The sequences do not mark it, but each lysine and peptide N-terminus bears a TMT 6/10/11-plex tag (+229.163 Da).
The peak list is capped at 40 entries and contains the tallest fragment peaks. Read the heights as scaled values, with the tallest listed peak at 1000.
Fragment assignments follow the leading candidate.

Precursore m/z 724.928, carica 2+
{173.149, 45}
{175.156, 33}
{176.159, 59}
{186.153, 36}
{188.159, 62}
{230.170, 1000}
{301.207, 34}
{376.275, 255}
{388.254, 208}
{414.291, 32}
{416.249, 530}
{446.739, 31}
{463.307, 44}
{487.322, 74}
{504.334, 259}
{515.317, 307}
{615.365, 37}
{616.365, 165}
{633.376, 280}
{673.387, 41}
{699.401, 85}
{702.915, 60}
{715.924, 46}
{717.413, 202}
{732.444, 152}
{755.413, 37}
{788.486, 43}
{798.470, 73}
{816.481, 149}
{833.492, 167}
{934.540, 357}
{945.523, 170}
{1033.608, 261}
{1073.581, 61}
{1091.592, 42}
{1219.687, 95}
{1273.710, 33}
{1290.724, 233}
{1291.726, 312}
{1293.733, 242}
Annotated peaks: 376.275 y(1) +K; 504.334 y(2) +Q; 633.376 y(3) +E; 732.444 y(4) +V; 833.492 y(5) +T; 934.540 y(6) +T; 1033.608 y(7) +V; 416.249 b(1) +W; 515.317 b(2) +V; 616.365 b(3) +T; 717.413 b(4) +T; 816.481 b(5) +V; 945.523 b(6) +E; 1073.581 b(7) +Q; 615.365 y(3)-H2O; 699.401 b(4)-H2O; 798.470 b(5)-H2O; 388.254 a(1); 487.322 a(2); 788.486 a(5); 715.924 precursor-H2O++; 230.170 whole tag
Proposed sequence: WVTTVEQK, high, 99%
Theoretical neutral mass: 1447.8441 Da
Bond coverage: 7 of 7
Protein match: Short stop, isoform H (shot, A1Z9J3)
Residues: 4958-4965

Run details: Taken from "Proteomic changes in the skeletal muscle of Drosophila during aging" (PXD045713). In terms of species, the sample is from Drosophila melanogaster. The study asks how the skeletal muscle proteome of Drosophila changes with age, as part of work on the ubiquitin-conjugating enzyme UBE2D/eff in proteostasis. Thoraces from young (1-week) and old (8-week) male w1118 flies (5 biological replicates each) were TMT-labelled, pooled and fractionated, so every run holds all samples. Recorded for this sample: run type: fraction series; strain: w1118; material: thorax (skeletal muscle), male; mixed conditions: age 1 week and 8 weeks; fraction: 1. Digestion: trypsin. Mass spectrometer Orbitrap Fusion, fragmentation HCD.